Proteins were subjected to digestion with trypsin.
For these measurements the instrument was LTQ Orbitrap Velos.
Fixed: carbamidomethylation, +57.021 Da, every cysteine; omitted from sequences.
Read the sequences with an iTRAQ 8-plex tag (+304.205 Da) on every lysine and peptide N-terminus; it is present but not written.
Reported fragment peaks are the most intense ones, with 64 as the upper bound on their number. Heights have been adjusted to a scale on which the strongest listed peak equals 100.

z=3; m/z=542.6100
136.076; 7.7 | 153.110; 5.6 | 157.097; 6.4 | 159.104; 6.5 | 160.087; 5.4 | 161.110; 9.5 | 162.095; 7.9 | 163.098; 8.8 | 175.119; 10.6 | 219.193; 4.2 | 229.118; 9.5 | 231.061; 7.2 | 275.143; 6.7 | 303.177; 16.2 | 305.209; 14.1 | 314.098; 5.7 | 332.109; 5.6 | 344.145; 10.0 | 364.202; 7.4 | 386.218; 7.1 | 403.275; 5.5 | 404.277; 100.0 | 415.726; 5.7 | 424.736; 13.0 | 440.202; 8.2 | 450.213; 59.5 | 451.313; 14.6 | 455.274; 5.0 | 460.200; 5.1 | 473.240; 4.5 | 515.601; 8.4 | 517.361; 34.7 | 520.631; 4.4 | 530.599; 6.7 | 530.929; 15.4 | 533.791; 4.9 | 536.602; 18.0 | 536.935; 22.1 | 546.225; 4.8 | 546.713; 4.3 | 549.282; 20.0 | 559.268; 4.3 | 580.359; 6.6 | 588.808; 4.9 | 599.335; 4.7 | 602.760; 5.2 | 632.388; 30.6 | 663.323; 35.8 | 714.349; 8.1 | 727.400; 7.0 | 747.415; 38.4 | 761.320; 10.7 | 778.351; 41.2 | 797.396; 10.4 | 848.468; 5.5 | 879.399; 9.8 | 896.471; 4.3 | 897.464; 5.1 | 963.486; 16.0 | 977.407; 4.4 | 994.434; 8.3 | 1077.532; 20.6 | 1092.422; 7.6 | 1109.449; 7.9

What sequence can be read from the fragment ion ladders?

The precursor at m/z 542.6100 with charge 3+ has a neutral mass of 1624.808 Da.

The y series is read from the C-terminus and starts from water plus a proton (19.018):
y1 175.119: +156.101 = R
y2 303.177: +128.058 = Q
y3 450.213: +147.036 = M(+15.99)
y4 549.282: +99.069 = V
y5 663.323: +114.041 = N
y6 778.351: +115.028 = D
y7 879.399: +101.048 = T
y8 994.434: +115.035 = D
y9 1109.449: +115.015 = D
Mass difference, last y ion to MH+: 516.37 = a mass that would fit L/I + V, after taking off the terminal +304.21

We read the b series from the N-terminus, starting from a proton (1.007):
b1 404.277: +403.270 = V with the terminal +304.21
b2 517.361: +113.084 = L/I
b3 632.388: +115.027 = D
b4 747.415: +115.027 = D
b5 848.468: +101.053 = T
b6 963.486: +115.018 = D
b7 1077.532: +114.046 = N

Peptide match VLDDTDNVM(+15.99)QR; calc. mass 1624.803 Da. Caveat: nothing in these steps tells L from I.

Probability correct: 0.99
Fragment matches: y1 at 175.119, int LD at 229.118, int DD at 231.061, y4^2 at 275.143, y2 at 303.177, int DDT-H2O at 314.098, int DDT at 332.109, int LDD at 344.145, b1 at 404.277, y7^2 at 440.202, y3 at 450.213, b2 at 517.361, precursor-H2O^3 at 536.602, precursor-NH3^3 at 536.935, y9-H2O^2 at 546.225, y9-NH3^2 at 546.713, y4 at 549.282, y10-H2O^2 at 602.760, b3 at 632.388, y5 at 663.323, y6-CH4SO at 714.349, b4 at 747.415, y6-NH3 at 761.320, y6 at 778.351, b5 at 848.468, y7 at 879.399, b6 at 963.486, y8-NH3 at 977.407, y8 at 994.434, b7 at 1077.532, y9-NH3 at 1092.422, y9 at 1109.449